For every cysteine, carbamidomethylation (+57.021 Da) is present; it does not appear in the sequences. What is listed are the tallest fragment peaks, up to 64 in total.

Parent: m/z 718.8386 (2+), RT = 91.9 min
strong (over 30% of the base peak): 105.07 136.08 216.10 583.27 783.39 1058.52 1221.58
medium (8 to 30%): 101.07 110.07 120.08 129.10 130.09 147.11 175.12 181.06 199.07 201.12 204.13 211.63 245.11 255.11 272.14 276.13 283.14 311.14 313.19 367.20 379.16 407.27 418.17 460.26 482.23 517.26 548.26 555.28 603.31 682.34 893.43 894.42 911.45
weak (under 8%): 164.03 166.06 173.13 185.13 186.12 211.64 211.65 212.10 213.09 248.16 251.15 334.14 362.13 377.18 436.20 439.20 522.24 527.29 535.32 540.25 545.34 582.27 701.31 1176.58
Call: SQYFQTVTDYGK 0.99
Modifications: none; Theoretical neutral mass: 1435.6620 Da; Neutral mass: 1435.663 Da; Order taken from the database: S1-Q2
Marked peaks:
| m/z | ion |
|---|---|
| 147.11 | y1 +K |
| 204.13 | y2 +G |
| 367.20 | y3 +Y |
| 482.23 | y4 +D |
| 583.27 | y5 +T |
| 682.34 | y6 +V |
| 783.39 | y7 +T |
| 911.45 | y8 +Q |
| 1058.52 | y9 +F |
| 1221.58 | y10 +Y |
| 216.10 | b2 +SQ |
| 379.16 | b3 +Y |
| 129.10 | y1-H2O |
| 130.09 | y1-NH3 |
| 186.12 | y2-H2O |
| 893.43 | y8-H2O |
| 894.42 | y8-NH3 |
| 199.07 | b2-NH3 |
| 362.13 | b3-NH3 |
| 173.13 | int TV-CO |
| 201.12 | int TV |
| 276.13 | int FQ |
| 283.14 | int YF-CO |
| 311.14 | int YF |
| 377.18 | int FQT |
| 439.20 | int QYF |
| 540.25 | int YFQT |
| 101.07 | Imm-Q |
| 120.08 | Imm-F |
| 136.08 | Imm-Y |

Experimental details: Sample species: Homo sapiens. For these spectra the fragmentation method was HCD.